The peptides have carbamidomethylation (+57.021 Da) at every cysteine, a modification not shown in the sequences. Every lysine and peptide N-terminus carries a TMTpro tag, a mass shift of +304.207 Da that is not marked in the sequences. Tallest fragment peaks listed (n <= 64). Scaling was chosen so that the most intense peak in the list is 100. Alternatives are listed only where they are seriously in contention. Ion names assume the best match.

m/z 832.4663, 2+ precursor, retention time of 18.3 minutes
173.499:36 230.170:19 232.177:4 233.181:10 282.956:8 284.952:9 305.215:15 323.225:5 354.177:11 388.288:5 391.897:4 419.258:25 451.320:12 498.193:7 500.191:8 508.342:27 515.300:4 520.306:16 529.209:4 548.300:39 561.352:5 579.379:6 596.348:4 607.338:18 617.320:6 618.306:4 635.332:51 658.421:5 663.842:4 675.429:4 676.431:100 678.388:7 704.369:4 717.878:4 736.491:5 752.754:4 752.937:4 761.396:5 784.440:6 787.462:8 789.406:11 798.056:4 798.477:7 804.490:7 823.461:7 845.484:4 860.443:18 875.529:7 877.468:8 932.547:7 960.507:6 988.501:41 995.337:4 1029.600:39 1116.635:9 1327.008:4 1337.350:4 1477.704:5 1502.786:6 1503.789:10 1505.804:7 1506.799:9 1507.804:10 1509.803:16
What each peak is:
* 305.22 = tag ion
* 354.18 = PGAQ internal
* 419.26 = b1
* 451.32 = y1
* 508.34 = y2
* 515.30 = y8^2
* 520.31 = a2
* 548.30 = b2
* 579.38 = y3
* 607.34 = a3
* 617.32 = b3-H2O
* 618.31 = b3-NH3
* 635.33 = b3
* 658.42 = y4-H2O
* 676.43 = y4
* 787.46 = y5-NH3
* 789.41 = b5
* 804.49 = y5
* 823.46 = p-H2O^2
* 860.44 = b6
* 875.53 = y6
* 932.55 = y7
* 960.51 = a7
* 988.50 = b7
* 1029.60 = y8
* 1116.64 = y9
Best match: NESPGAQPAGK
Assignment confidence: 0.99
PTMs: only the fixed ones; Molecular formula: C59[13C]14H120N16[15N]4O23; Calculated monoisotopic mass: 1662.9186 Da; Precursor mass error: -0.3 ppm; Matched intensity: 64%; Bonds covered: 10 of 10; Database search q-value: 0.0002

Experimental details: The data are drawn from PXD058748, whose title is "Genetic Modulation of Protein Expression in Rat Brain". The specimen is from Rattus norvegicus. Sample conditions: material: whole brain. The enzyme used for digestion was trypsin. Spectra from Orbitrap Fusion, fragmentation method HCD.